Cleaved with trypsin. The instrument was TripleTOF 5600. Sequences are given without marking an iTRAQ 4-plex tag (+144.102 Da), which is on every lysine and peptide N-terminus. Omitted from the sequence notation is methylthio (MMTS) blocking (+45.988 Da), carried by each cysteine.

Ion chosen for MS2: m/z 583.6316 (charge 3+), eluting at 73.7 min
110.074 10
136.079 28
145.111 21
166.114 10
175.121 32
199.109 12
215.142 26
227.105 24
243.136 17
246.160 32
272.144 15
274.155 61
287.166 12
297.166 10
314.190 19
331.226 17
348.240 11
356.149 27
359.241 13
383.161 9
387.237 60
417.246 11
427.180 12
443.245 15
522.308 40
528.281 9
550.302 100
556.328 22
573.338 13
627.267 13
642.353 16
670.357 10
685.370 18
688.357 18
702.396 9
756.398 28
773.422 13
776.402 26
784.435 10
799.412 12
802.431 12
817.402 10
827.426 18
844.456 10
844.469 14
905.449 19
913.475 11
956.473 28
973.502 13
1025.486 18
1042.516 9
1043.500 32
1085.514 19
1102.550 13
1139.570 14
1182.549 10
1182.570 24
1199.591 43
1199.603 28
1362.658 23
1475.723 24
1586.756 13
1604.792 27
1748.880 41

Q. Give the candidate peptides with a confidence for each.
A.
#1 ELYPEEAAELERR (99%)

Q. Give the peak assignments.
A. 550.30 = b3; 274.16 = b1; 387.24 = b2; 522.31 = a3; 175.12 = y1; 246.16 = a1; 956.47 = y8-17; 756.40 = y6-17; 1199.60 = y10; 356.15 = int(PEE); 776.40 = b5; 1182.57 = y10-17; 227.11 = int(PE); 1475.72 = y12; 1362.66 = y11; 556.33 = y4-17; 145.11 = intact tag; 905.45 = b6; 1085.51 = y9-17; 314.19 = y2-17; 685.37 = y5-17; 827.43 = y7-17; 243.14 = int(EL); 331.23 = y2; 844.47 = y7; 973.50 = y8; 1102.55 = y9; 359.24 = a2; 773.42 = y6; 627.27 = int(PEEAAE); 573.34 = y4; 199.11 = int(PE-28); 166.11 = y2^2+; 702.40 = y5; 528.28 = int(ELER)

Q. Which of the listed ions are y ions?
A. y1, y2, y4, y5, y6, y7, y8, y9, y10, y11 and y12.

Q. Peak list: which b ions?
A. b1, b2, b3, b5 and b6.

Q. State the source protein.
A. Transketolase (tkt-2, B7JBD0), residues 315 to 327.

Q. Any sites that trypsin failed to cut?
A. Yes; the enzyme missed 1, after R12.